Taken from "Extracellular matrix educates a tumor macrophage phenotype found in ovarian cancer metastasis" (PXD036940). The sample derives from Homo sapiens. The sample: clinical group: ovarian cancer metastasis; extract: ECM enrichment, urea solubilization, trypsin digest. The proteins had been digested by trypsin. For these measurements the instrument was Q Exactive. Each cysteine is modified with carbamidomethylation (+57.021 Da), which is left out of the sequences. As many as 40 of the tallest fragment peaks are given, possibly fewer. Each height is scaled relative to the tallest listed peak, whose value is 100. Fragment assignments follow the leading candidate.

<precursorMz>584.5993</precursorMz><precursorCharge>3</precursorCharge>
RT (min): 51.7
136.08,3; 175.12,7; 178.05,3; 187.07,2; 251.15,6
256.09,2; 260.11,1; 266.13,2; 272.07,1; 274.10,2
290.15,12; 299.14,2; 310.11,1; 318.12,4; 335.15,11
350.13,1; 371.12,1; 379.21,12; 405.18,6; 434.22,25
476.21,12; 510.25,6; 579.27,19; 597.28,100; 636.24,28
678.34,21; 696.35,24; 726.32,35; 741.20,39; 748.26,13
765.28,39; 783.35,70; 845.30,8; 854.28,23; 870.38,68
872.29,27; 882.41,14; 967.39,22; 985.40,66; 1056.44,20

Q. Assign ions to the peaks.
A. y1 +R 175.12; y2 +C 335.15; y3 +V 434.22; y5 +EY 726.32; y6 +G 783.35; y7 +S 870.38; y8 +D 985.40; y9 +A 1056.44; b2 +LH 251.15; b3 +Q 379.21; b4 +M 510.25; b5 +S 597.28; b5(2+) 299.14; b6 +V 696.35; b8 +AD 882.41; y2-NH3 318.12; y8-H2O 967.39; b5-H2O 579.27; b6-H2O 678.34; int. AD 187.07; int. ADS-H2O 256.09; int. QM 260.11; int. HQ 266.13; int. ADS 274.10; int. GEY 350.13; imm(Y) 136.08

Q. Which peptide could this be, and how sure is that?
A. LHQMSVADSGEYVCR [near certain]

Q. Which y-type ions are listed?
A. y1, y2, y3, y5, y6, y7, y8 and y9.

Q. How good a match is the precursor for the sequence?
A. We calculate m/z 584.5995, so the error is -0.4 ppm.

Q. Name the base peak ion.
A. The peak at m/z 597.28 belongs to b5, i.e. the first 5 residues (LHQMS), charge 1+.